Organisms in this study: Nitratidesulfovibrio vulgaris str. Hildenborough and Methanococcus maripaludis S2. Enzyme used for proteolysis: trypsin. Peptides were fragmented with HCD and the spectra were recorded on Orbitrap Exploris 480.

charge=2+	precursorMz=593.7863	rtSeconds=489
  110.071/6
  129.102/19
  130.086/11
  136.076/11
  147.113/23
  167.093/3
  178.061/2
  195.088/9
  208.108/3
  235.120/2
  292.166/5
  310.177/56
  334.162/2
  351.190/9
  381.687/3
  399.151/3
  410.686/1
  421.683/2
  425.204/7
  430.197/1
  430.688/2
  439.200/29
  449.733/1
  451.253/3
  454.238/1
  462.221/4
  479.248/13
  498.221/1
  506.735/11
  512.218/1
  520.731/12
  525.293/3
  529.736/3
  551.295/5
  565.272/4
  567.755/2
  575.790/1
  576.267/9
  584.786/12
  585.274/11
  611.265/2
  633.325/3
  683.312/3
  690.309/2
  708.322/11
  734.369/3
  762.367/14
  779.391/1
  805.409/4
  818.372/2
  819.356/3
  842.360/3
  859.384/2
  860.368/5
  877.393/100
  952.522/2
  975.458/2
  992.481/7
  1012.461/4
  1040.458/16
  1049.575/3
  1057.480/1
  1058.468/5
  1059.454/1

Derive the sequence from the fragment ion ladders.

Precursor (2+) at m/z 593.7863: neutral mass 1185.558 Da.

Reading from the C-terminal end, the y series starts at water plus a proton (19.018):
y1 147.113: +128.095 = K
y2 310.177: +163.064 = Y
y3 425.204: +115.027 = D
y 611.265: +186.061 = a mass that would fit W, or A + D, or E + G
y 708.322: +97.057 = P
y 992.481: +284.159 = a mass that would fit Q + R
Gap from the last y ion to MH+: 194.08 = a mass that would fit G + H

The b series goes from the N-terminus, and its starting value is a proton (1.007):
b2 195.088: +194.081 = a mass that would fit G + H
b3 351.190: +156.102 = R
b4 479.248: +128.058 = Q
b6 633.325: +154.077 = a mass that would fit G + P
b7 762.367: +129.042 = E
b8 877.393: +115.026 = D
b9 1040.458: +163.065 = Y
The last b ion falls 128.10 short of MH+ minus water, which corresponds to K

The complement of y 611.265 lies 57.02 from b 633.325: G

So far the sequence reads {194.081}RQPGEDYK, with masses in place of the unread parts.

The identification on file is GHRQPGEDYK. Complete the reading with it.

GH accounts for the 194.081 gap (calc. 194.080).
Calculated mass 1185.553 Da; observed 1185.558 Da.

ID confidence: 99%
Labelled peaks:
877.393  b8
310.177  y2
439.200  b8 2+
147.113  y1
129.102  y1-H2O
1040.458  b9
762.367  b7
479.248  b4
520.731  b9 2+
585.274  p-NH3 2+
708.322  y6
130.086  y1-NH3
136.076  Imm-Y
195.088  b2
351.190  b3
992.481  y8
425.204  y3
110.071  Imm-H
860.368  b8-NH3
292.166  y2-H2O
565.272  y9 2+
1012.461  a9
462.221  b4-NH3
633.325  b6
734.369  a7
399.151  PGED internal
819.356  y7-NH3
167.093  a2
451.253  a4
381.687  b7 2+
975.458  y8-NH3
818.372  y7-H2O
690.309  y6-H2O
611.265  y5
859.384  b8-H2O
334.162  b3-NH3
430.688  b8-NH3 2+
430.197  b8-H2O 2+
512.218  b9-NH3 2+